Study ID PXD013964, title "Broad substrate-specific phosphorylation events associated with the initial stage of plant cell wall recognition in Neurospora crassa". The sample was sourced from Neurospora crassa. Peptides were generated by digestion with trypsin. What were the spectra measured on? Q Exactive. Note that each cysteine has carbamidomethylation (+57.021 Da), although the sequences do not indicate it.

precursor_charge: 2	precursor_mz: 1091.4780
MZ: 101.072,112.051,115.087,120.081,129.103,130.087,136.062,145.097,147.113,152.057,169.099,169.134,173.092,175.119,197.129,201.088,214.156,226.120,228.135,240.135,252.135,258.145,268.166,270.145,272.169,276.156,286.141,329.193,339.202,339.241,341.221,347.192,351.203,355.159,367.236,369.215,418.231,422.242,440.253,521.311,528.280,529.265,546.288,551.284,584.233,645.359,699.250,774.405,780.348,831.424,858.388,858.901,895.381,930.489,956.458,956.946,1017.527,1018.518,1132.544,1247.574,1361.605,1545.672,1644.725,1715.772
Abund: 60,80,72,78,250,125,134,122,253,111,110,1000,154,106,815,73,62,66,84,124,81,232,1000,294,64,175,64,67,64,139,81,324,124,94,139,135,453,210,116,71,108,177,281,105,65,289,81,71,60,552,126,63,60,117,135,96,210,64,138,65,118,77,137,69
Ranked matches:
1. TAPVAVS(ph)DNDDSVGEVQAAEK	99%
Mass error: -2.8 ppm | Intensity explained: 84% | Bond coverage: 17 of 20 | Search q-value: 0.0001 | Taxon: Neurospora crassa | Neutral mass: 2180.941 Da | Residues the ladder does not order: T1-A2, V6-D8
Peak labels:
- 147.113: y1 +K
- 276.156: y2 +E
- 347.192: y3 +A
- 418.231: y4 +A
- 546.288: y5 +Q
- 645.359: y6 +V
- 774.405: y7 +E
- 831.424: y8 +G
- 930.489: y9 +V
- 1017.527: y10 +S
- 1132.544: y11 +D
- 1247.574: y12 +D
- 1361.605: y13 +N
- 173.092: b2 +TA
- 270.145: b3 +P
- 369.215: b4 +V
- 440.253: b5 +A
- 129.103: y1-H2O
- 130.087: y1-NH3
- 258.145: y2-H2O
- 528.280: y5-H2O
- 529.265: y5-NH3
- 1545.672: y15-H3PO4
- 1644.725: y16-H3PO4
- 1715.772: y17-H3PO4
- 858.388: y17-H3PO4^2
- 956.458: y19-H3PO4^2
- 252.135: b3-H2O
- 351.203: b4-H2O
- 422.242: b5-H2O
- 521.311: b6-H2O
- 145.097: a2
- 341.221: a4
- 169.099: AP internal
- 169.134: PV-CO internal
- 197.129: PV internal
- 201.088: AE internal
- 228.135: VQ internal
- 268.166: APV internal
- 286.141: VGE internal
- 339.202: APVA internal
- 367.236: PVAV internal
- 101.072: Imm-Q